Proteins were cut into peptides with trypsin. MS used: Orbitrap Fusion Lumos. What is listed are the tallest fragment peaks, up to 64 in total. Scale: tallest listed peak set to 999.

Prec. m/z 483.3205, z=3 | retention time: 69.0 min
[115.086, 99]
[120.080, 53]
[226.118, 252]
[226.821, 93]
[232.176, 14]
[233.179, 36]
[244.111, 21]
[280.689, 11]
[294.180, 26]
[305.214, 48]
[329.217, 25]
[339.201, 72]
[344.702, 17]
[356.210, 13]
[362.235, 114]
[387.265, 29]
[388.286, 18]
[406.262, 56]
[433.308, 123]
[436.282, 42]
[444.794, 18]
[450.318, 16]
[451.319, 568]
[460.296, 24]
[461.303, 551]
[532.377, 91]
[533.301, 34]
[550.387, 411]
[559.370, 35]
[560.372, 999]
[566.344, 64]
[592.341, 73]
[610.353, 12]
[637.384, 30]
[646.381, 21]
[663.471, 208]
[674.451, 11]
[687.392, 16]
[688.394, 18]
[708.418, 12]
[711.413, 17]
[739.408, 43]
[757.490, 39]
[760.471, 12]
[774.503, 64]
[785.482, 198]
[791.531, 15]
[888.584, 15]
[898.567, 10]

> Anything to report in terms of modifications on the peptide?
Yes. To report: a TMTpro tag on the N-terminus and a TMTpro tag on K8.

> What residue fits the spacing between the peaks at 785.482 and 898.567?
The gap is 113.085, which matches leucine or isoleucine (L/I), residue mass 113.084.

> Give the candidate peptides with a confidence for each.
[TMTpro]-GVVPQLVK[TMTpro]
Confidence: 99%

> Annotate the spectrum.
226.118 int PQ, 305.214 intact tag, 339.201 int PQL, 362.235 b1, 433.308 a2, 436.282 y5-NH3 2+, 444.794 y5 2+, 451.319 y1, 461.303 b2, 532.377 a3, 550.387 y2, 560.372 b3, 663.471 y3, 757.490 a5, 774.503 y4-NH3, 785.482 b5, 791.531 y4, 888.584 y5, 898.567 b6